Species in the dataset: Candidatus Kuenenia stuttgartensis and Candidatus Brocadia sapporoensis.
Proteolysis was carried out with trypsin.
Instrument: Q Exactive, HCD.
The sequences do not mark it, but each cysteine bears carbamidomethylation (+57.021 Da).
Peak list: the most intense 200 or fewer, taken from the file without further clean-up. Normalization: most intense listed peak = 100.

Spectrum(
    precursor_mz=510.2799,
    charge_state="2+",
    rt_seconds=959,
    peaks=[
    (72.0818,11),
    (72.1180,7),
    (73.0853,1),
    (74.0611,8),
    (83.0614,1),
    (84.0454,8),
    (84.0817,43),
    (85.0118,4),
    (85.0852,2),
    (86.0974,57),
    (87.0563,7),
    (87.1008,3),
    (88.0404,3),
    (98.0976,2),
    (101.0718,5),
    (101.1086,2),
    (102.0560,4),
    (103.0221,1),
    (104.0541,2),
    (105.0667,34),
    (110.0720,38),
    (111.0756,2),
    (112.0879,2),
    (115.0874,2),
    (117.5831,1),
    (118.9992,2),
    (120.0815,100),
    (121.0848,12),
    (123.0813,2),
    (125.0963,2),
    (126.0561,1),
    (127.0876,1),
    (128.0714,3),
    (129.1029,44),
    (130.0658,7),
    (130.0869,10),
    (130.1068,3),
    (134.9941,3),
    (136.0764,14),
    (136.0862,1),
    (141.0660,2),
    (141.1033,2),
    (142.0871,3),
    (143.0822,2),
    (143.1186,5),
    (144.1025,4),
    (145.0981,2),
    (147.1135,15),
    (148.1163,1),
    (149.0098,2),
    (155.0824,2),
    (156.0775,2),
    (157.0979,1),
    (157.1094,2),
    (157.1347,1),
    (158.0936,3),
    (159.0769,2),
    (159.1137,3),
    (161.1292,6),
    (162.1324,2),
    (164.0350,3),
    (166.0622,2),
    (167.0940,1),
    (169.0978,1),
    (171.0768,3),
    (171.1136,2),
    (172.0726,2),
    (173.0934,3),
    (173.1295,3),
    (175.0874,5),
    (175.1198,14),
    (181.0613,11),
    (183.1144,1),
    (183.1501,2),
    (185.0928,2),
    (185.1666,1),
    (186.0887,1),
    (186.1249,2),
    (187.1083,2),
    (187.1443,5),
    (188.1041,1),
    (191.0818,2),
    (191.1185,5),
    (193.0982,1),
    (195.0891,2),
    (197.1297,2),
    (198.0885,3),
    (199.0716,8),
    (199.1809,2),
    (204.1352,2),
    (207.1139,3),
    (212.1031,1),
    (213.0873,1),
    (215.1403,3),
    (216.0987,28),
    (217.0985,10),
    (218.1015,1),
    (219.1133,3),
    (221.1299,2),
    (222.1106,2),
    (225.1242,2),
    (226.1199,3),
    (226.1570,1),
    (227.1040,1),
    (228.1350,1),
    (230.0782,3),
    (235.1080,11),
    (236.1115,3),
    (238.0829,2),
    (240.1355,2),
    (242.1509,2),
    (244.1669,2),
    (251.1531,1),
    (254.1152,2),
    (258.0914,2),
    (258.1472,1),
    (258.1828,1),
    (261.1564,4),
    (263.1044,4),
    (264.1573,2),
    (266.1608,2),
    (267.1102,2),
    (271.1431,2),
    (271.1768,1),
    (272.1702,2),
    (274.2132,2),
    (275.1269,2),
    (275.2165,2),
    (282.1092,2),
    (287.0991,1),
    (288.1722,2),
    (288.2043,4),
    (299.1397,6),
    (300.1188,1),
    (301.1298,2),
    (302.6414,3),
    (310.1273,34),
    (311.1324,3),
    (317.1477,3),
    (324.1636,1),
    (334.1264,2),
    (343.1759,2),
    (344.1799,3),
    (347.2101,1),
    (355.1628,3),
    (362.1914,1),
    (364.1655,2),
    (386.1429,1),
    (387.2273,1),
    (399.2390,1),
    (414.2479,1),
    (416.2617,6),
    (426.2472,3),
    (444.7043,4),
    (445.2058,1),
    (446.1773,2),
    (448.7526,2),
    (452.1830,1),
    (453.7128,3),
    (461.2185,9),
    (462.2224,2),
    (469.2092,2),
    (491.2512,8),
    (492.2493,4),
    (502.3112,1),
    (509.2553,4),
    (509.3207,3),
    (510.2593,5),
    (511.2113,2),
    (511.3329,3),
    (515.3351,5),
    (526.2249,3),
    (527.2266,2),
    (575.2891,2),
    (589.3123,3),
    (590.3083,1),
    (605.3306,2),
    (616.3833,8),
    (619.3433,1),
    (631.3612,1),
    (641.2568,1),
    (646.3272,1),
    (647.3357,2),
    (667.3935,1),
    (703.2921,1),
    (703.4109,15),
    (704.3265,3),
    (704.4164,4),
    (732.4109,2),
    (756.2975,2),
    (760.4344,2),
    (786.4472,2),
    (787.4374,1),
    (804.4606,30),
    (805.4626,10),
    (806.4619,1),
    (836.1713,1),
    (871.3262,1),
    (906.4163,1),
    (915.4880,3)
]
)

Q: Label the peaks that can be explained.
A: 72.0818 [immonium V] | 73.0853 [immonium V 13C] | 74.0611 [immonium T] | 84.0454 [immonium Q-NH3] | 86.0974 [immonium L/I] | 87.1008 [immonium L/I 13C] | 101.0718 [immonium Q] | 112.0879 [immonium R-NH3] | 157.1094 [y1-H2O] | 158.0936 [y1-NH3] | 175.1198 [y1] | 188.1041 [a2] | 198.0885 [b2-H2O] | 199.0716 [b2-NH3] | 216.0987 [b2] | 271.1768 [y2-NH3] | 288.2043 [y2] | 299.1397 [b3-H2O] | 300.1188 [b3-NH3] | 317.1477 [b3] | 399.2390 [y3-NH3] | 416.2617 [y3] | 515.3351 [y4] | 616.3833 [y5] | 703.4109 [y6] | 704.4164 [y6 13C] | 786.4472 [y7-H2O] | 787.4374 [y7-NH3] | 804.4606 [y7] | 805.4626 [y7 13C] | 806.4619 [y7 13C2] | 915.4880 [y8-NH3]

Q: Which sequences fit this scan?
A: SQTSTVQIR
Posterior probability: 0.99

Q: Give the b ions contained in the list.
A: b2 and b3.

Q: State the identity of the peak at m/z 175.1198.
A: Ion: y1. m/z: 175.1198. Corresponds to the last residue (R), charge 1+.